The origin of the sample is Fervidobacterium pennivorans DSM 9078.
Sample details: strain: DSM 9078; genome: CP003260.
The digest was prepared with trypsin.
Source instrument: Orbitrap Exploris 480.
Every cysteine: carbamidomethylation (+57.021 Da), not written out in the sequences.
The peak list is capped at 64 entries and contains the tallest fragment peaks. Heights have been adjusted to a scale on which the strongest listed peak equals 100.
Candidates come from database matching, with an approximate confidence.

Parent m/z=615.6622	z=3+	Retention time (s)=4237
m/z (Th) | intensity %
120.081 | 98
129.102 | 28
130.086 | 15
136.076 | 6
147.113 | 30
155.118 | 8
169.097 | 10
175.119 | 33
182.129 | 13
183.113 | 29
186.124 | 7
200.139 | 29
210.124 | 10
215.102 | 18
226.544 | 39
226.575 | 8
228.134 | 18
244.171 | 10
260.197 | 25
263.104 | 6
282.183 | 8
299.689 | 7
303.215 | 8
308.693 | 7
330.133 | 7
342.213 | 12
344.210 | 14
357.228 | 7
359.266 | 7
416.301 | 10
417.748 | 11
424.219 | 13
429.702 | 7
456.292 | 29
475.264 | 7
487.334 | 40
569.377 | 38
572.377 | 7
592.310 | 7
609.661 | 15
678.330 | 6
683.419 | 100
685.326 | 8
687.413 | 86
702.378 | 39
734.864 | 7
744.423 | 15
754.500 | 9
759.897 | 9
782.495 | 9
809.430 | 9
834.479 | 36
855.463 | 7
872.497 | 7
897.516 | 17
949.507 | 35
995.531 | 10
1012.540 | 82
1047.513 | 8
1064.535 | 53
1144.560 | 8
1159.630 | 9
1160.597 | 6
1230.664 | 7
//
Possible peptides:
1. QVVDPAIEVQGDNVVIK with a sodium ion in place of a proton (+21.982 Da); the site is not settled, fairly high, 90%
Observed mass: 1843.965 Da
Peak assignments: {"687.413": "y6", "702.378": "y13^2+", "147.113": "y1", "200.139": "a2", "129.102": "y1-H2O", "260.197": "y2", "228.134": "b2", "609.661": "prec-H2O^3+", "744.423": "y7", "130.086": "y1-NH3", "344.210": "y6^2+", "424.219": "b4-H2O", "210.124": "b2-H2O", "759.897": "y14^2+", "809.430": "y15^2+", "282.183": "internal PAI", "592.310": "b6-H2O", "855.463": "y8-NH3", "359.266": "y3", "872.497": "y8", "572.377": "y5"}